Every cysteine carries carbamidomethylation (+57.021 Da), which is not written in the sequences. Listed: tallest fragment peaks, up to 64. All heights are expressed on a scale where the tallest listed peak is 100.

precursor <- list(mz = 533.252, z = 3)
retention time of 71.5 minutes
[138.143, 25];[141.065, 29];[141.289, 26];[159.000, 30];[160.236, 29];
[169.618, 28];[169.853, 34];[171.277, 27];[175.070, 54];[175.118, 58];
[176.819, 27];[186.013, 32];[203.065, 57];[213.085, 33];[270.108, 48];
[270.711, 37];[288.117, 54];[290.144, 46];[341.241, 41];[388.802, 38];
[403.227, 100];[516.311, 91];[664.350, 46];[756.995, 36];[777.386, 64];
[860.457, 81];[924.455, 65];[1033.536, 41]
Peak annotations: 175.118 -> y1, 290.144 -> y2, 403.227 -> y3, 516.311 -> y4, 777.386 -> y6, 924.455 -> y7, 203.065 -> b2, 860.457 -> y7-64, 175.070 -> a2, 270.108 -> internal GET-18, 288.117 -> internal GET
Putative peptide: DSLGETAFNM(+15.99)LLDR - firm, 99%
Modified residues: oxidation on M10 | Chemical formula: C67H108N18O25S | Theoretical neutral mass: 1596.7454 Da | Measured neutral mass: 1596.734 Da | Stretches of unproven order: D1-S2, L3-A7, N9-M10

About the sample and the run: Protease used: trypsin. Acquisition: HCD on Orbitrap Fusion Lumos.